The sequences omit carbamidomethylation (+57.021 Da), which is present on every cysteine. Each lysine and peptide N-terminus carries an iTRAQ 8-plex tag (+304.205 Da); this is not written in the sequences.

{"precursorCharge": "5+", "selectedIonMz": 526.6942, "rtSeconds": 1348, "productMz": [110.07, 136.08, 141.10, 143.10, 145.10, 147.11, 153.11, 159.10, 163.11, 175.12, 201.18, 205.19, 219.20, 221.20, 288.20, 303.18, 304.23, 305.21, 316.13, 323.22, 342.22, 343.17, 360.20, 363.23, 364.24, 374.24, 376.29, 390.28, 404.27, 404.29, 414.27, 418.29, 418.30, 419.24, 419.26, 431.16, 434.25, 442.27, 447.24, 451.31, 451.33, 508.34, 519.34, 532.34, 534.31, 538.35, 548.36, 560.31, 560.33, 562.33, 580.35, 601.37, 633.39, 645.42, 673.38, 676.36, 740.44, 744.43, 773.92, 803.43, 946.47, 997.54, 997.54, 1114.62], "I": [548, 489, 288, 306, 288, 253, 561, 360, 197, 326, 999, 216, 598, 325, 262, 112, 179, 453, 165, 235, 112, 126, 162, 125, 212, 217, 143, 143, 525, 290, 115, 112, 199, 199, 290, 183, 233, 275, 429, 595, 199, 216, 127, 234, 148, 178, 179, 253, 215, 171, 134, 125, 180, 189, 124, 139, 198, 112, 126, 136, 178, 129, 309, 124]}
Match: HLQGVQFHPESIITTEGK (highly likely)
Mods: only the fixed ones; Theoretical neutral mass: 2628.4485 Da; Backbone bonds with an ion: 6 of 17; Observed mass: 2628.435 Da
Fragment annotation:
y1 451.31
y2 508.34
b1 442.27
b3++ 342.22
b4 740.44
b7 1114.62
b11-H2O++ 773.92
a1 414.27
imm(H) 110.07
cleaved tag 305.21

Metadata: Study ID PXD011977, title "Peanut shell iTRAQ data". Sample: Arachis hypogaea. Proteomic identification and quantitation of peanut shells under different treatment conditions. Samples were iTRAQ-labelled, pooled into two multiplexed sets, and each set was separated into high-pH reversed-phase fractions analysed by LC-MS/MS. Sample details: run type: fraction series; material: shell; extract: high-pH reversed-phase peptide fraction; itraq channels: mixed treatment conditions. Proteins were proteolysed with trypsin. Acquisition instrument: TripleTOF 5600.